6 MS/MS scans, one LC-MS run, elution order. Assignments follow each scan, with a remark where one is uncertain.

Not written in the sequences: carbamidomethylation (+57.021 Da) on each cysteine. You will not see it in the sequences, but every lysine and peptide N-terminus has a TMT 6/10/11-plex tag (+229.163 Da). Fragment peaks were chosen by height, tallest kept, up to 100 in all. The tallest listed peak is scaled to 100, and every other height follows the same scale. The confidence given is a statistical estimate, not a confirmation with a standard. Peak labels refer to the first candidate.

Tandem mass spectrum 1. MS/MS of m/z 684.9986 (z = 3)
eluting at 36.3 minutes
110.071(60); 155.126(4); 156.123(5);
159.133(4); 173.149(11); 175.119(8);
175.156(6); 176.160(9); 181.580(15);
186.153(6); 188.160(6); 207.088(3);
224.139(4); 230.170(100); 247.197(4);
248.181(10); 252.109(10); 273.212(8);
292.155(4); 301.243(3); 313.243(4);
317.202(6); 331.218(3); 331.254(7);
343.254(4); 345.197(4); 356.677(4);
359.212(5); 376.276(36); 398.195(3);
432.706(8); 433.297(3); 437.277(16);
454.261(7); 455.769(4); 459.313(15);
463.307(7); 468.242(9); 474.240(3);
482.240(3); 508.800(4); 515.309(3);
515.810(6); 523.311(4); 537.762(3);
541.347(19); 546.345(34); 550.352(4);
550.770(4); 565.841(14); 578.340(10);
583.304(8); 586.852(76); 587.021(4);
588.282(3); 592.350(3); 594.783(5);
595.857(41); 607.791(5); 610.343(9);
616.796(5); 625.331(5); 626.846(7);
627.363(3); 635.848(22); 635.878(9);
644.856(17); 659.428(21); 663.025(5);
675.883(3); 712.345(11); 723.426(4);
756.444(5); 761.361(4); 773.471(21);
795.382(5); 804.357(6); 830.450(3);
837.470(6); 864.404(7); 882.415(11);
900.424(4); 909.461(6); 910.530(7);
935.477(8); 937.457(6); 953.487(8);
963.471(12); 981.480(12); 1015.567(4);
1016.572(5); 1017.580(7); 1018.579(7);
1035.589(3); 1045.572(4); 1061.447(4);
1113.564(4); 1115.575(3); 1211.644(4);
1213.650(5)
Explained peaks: Imm-H at 110.07, intact tag at 230.17, b3^2 at 292.16, b1 at 317.20, b4^2 at 356.68, y1 at 376.28, b5-98^2 at 398.20, b2 at 454.26, y2-64 at 459.31, y2 at 523.31, y3-64 at 546.35, b3 at 583.30, y3 at 610.34, b9-98^2 at 616.80, y4-64 at 659.43, b4 at 712.35, y4 at 723.43, y5-64 at 773.47, b5-98 at 795.38, y5 at 837.47, b6-98 at 882.42, y6-64 at 910.53, b7-98 at 981.48, b7-18 at 1061.45
Possible sequences: {"SHEET(ph)SVHNLSM(ox)K": 0.95, "SHEETS(ph)VHNLSM(ox)K": 0.05}
The peaks do not settle the modification site.

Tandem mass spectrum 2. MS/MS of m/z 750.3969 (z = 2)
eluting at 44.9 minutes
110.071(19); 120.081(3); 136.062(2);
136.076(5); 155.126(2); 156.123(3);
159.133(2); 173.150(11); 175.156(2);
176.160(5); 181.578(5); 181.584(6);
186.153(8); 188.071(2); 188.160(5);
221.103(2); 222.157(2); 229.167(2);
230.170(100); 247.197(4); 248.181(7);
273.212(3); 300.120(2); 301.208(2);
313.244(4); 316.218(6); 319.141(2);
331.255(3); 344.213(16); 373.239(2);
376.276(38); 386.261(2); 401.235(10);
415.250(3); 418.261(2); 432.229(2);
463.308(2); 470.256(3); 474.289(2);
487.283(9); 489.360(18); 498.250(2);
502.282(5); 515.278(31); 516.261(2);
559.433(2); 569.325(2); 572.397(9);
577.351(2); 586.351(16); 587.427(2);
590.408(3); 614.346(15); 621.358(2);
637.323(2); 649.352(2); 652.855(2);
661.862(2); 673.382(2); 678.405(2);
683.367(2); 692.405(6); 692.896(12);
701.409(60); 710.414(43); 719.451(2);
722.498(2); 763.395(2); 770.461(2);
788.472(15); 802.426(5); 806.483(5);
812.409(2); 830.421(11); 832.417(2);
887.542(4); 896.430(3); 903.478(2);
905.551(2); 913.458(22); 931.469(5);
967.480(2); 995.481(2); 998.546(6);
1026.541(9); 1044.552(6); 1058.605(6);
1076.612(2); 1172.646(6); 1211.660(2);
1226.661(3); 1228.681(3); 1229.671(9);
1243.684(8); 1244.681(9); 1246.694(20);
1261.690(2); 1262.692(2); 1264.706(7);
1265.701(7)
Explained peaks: intact tag at 230.17, a1 at 316.22, b1 at 344.21, a2 at 373.24, y1 at 376.28, b2 at 401.24, a3 at 487.28, y2 at 489.36, b3-17 at 498.25, b3 at 515.28, y3-18 at 572.40, a4 at 586.35, y3 at 590.41, b4 at 614.35, b5-98 at 683.37, precursor-98^2 at 701.41, y4 at 719.45, y5-98 at 788.47, b6-98 at 812.41, y6-98 at 887.54, b7-98 at 913.46, b8-98 at 1026.54, y8-98 at 1058.61
Possible sequences: {"NGNVS(ph)ETIK": 0.70, "NGNVSET(ph)IK": 0.30}
The peaks do not settle the modification site.

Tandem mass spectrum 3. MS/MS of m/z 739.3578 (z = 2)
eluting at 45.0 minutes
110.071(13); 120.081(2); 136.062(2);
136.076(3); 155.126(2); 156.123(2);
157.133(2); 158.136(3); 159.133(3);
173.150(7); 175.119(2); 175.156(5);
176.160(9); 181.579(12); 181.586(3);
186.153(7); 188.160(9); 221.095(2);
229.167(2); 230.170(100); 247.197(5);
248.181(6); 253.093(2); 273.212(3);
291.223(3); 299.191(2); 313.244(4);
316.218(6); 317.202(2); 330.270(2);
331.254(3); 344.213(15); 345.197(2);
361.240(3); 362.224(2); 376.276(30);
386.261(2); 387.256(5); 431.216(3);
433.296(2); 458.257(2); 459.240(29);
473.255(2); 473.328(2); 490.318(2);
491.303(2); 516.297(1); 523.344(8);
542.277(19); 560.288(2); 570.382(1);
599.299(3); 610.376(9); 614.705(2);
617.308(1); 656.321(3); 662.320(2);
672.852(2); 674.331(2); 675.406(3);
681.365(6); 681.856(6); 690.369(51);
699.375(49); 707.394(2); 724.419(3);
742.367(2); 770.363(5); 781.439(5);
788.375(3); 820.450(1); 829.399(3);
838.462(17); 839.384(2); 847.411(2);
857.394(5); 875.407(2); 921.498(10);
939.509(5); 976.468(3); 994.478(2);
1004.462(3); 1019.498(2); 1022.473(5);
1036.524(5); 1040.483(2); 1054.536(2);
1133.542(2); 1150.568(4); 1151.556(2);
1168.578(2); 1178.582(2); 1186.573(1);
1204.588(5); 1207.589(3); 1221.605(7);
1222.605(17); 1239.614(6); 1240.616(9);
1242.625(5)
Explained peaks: Imm-F at 120.08, intact tag at 230.17, a1 at 316.22, b1 at 344.21, y1 at 376.28, b2 at 459.24, y2 at 523.34, b3-98 at 542.28, b4-98 at 599.30, y3 at 610.38, b5-98 at 656.32, precursor-98^2 at 690.37, y4-17 at 707.39, y4 at 724.42, b6-98 at 770.36, y5 at 781.44, y6-18 at 820.45, y6 at 838.46, b7-98 at 857.39, y7-98 at 921.50, b8-98 at 1004.46, y8-98 at 1036.52
Possible sequences: {"NDT(ph)GGNSFK": 0.99}

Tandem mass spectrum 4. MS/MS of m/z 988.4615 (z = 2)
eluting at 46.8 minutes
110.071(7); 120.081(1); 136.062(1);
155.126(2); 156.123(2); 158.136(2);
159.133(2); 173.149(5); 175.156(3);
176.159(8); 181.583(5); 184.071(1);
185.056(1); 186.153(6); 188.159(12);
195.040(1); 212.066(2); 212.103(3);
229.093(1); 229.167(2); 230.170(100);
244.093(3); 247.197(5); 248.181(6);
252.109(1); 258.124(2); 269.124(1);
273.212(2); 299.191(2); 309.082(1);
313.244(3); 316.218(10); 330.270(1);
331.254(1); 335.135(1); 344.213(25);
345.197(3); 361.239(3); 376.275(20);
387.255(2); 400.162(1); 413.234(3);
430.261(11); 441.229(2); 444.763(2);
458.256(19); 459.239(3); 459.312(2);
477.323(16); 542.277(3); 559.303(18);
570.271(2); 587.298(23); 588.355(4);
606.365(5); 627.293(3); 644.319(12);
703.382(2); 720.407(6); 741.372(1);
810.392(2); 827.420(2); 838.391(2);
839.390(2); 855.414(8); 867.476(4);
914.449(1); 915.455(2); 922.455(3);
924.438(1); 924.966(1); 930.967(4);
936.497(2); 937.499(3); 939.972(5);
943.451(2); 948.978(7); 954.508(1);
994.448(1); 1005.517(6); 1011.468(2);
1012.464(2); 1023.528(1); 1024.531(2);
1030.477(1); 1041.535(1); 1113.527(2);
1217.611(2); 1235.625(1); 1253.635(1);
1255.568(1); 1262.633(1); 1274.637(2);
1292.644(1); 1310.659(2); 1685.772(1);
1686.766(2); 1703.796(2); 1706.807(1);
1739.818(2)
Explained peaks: Imm-F at 120.08, int PN at 212.10, intact tag at 230.17, int NE at 244.09, int GPN at 269.12, a1 at 316.22, b1 at 344.21, y1 at 376.28, a2 at 430.26, b2-17 at 441.23, b2 at 458.26, y2-18 at 459.31, y2 at 477.32, a3 at 559.30, b3-17 at 570.27, b3 at 587.30, y3-18 at 588.36, y3 at 606.37, b4-17 at 627.29, b4 at 644.32, y4-17 at 703.38, y4 at 720.41, b5 at 741.37, a6 at 827.42, b6-17 at 838.39, b6-17 13C at 839.39, b6 at 855.41, y5 at 867.48, b7-98 at 924.44, y6-18 at 936.50, y6 at 954.51, b8-98 at 1011.47, b8-98 13C at 1012.46, y7-98 at 1023.53
Possible sequences: {"NNEGPNS(ph)SFNETK": 0.90, "NNEGPNSS(ph)FNETK": 0.10}
The peaks do not settle the modification site.

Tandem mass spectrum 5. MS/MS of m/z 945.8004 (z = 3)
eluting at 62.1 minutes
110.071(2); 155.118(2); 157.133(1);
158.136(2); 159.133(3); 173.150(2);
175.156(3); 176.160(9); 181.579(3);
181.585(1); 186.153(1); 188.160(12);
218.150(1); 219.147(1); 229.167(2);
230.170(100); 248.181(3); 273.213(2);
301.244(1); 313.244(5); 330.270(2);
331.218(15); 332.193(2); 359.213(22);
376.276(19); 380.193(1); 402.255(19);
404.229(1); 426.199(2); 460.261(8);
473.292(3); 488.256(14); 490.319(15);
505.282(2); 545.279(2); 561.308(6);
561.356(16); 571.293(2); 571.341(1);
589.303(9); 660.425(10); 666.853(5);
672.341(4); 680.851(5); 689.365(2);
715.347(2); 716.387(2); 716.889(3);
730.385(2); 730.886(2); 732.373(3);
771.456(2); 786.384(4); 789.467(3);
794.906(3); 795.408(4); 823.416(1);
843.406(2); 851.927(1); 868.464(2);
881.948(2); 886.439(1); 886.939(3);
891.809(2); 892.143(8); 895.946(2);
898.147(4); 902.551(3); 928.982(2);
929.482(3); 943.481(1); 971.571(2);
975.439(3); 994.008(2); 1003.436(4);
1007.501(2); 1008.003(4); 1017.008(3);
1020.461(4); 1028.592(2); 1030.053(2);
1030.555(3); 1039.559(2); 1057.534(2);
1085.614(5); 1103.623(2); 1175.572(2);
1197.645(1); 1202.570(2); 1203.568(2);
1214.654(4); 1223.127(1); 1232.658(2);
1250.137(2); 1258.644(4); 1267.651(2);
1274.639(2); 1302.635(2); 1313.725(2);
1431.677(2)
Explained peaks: intact tag at 230.17, a1 at 331.22, b1 at 359.21, y1 at 376.28, a2 at 460.26, y2-17 at 473.29, b2 at 488.26, y2 at 490.32, a3 at 561.31, y3 at 561.36, b3-18 at 571.29, b3 at 589.30, y4 at 660.43, b4-64 at 672.34, int NGCK at 689.37, y5-18 at 771.46, b5-64 at 786.38, y5 at 789.47, b6-64 at 843.41, y6 at 902.55, y7-98 at 971.57, b7-64 at 1003.44, y8-98 at 1028.59, y9-98 at 1085.61, y10-98 at 1214.65, y11-98 at 1313.73
Possible sequences: {"EETM(ox)NGCKVEGGS(ph)LEVANK": 0.99}

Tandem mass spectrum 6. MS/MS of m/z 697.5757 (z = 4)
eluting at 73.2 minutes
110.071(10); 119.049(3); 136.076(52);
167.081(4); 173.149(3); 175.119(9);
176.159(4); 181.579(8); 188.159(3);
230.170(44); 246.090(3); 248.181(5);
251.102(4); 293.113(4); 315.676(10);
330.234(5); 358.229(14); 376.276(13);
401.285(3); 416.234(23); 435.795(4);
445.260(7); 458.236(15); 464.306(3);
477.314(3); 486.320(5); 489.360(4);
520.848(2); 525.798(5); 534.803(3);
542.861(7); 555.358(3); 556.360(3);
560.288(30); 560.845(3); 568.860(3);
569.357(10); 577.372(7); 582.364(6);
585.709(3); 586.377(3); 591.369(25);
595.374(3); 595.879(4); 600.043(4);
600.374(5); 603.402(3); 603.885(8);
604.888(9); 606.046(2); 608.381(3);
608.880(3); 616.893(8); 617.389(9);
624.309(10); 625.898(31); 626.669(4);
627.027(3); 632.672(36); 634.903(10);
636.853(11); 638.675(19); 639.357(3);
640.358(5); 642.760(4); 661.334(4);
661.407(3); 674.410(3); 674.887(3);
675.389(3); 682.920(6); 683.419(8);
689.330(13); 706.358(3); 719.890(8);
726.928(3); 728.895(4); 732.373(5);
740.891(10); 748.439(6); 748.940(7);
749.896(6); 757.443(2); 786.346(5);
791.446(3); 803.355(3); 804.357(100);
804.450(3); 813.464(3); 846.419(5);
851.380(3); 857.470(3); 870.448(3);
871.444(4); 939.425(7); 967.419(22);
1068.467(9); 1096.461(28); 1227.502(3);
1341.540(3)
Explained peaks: Imm-Y at 136.08, y1 at 175.12, intact tag at 230.17, a1 at 330.23, b1 at 358.23, y4^2 at 401.29, y5-98^2 at 435.80, b2 at 445.26, y6-98^2 at 486.32, y7-98^2 at 542.86, b3 at 560.29, a4 at 661.33, y9-98^2 at 674.89, y9-98^2 13C at 675.39, b4 at 689.33, b5-18 at 786.35, b5 at 804.36, y11^2 at 846.42, a6 at 939.43, b6 at 967.42, a7 at 1068.47, b7 at 1096.46, b8 at 1227.50, b9 at 1341.54
Possible sequences: {"QSDEDYEMNPS(ph)ITS(ph)LRKR": 0.90, "QSDEDYEMNPS(ph)IT(ph)SLRKR": 0.05}
The peaks do not settle the modification site.

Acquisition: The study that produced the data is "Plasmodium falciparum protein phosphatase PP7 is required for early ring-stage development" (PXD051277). Sample origin: Plasmodium falciparum 3D7. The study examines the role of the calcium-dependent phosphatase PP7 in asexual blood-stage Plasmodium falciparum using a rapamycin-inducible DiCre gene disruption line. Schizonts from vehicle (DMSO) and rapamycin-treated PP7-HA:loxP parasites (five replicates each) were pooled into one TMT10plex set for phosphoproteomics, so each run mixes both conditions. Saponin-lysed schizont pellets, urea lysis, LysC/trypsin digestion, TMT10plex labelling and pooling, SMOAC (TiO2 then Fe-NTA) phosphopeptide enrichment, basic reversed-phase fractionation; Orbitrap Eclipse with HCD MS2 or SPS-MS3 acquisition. Experimental condition: strain: 3D7 DiCre PP7-HA:loxP; material: schizonts (saponin-lysed parasite pellet); medium: RPMI 1640 with Albumax II in human erythrocytes; extract: SMOAC phosphopeptide enrichment, basic reversed-phase fractionation; tmt channels: vehicle (DMSO) vs rapamycin-induced PP7 disruption, 5 each; fraction: fraction 4. Enzymatic digestion was performed using trypsin. Which instrument and fragmentation? Orbitrap Eclipse and HCD.